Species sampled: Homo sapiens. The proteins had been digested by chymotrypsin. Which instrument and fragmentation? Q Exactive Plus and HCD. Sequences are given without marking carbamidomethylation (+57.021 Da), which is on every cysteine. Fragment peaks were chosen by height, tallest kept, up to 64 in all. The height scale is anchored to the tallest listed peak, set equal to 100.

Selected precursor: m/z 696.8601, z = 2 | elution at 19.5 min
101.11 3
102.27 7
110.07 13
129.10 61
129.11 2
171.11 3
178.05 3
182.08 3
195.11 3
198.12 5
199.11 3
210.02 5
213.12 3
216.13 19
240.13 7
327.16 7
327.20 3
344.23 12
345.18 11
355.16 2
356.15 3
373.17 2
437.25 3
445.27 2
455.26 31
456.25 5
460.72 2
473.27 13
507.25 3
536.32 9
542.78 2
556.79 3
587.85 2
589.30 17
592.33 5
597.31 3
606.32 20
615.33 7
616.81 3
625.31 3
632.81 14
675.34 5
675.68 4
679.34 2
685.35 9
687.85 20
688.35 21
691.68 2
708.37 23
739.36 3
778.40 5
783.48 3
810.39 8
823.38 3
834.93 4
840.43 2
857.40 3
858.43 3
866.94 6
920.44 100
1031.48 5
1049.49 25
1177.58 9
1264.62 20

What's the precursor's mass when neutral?
Take the m/z, subtract 1.00728, multiply what remains by 2, and you get 1391.706 Da.

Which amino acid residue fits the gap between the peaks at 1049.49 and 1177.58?
The gap comes to 128.09. The residue that fits is lysine (K), residue mass 128.09.

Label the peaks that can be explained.
182.08 [y1], 536.32 [y4], 708.37 [y6], 920.44 [y8], 460.72 [y8++], 1049.49 [y9], 1177.58 [y10], 589.30 [y10++], 1264.62 [y11], 632.81 [y11++], 216.13 [b2], 344.23 [b3], 473.27 [b4], 685.35 [b6], 857.40 [b8], 507.25 [b9++], 556.79 [b10++], 606.32 [b11++], 1031.48 [y9-H2O], 198.12 [b2-H2O], 199.11 [b2-NH3], 327.20 [b3-NH3], 455.26 [b4-H2O], 597.31 [b11-H2O++], 101.11 [a1], 445.27 [a4], 687.85 [parent-H2O++], 327.16 [int(SKE-H2O)], 345.18 [int(SKE)], 688.35 [parent-H2O++ isotope]

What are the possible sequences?
KSKEPDGDRVVY [0.99]

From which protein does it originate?
CB1 cannabinoid receptor-interacting protein 1 (CNRIP1, Q96F85), residues 74 to 85.